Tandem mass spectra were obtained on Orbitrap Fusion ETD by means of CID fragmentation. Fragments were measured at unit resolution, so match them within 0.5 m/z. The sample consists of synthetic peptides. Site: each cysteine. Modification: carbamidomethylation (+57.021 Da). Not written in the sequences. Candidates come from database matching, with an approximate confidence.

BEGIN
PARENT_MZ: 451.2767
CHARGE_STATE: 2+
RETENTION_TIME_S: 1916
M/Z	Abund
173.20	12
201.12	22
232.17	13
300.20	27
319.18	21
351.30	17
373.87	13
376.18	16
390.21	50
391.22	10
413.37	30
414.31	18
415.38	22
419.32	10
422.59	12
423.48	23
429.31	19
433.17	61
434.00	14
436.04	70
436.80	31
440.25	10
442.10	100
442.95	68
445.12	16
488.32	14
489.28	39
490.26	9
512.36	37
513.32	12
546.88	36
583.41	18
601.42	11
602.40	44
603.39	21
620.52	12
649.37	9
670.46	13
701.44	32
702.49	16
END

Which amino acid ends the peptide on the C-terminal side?
That is arginine (R).

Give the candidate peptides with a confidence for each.
SLVLVASGR
Certainty: 99%
Competing matches: -

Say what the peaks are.
p-H2O++ = 442.10 | y4+ = 390.21 | y6+ = 602.40 | y5+ = 489.28 | b5+ = 512.36 | y7+ = 701.44 | b4+ = 413.37 | b3+ = 300.20 | b2+ = 201.12 | y6+ iso1 = 603.39 | y3+ = 319.18 | b6+ = 583.41 | y7++ = 351.30 | y7+ iso1 = 702.49 | y2+ = 232.17 | b7+ = 670.46 | a2+ = 173.20 | b5+ iso1 = 513.32 | y4+ iso1 = 391.22 | y5+ iso1 = 490.26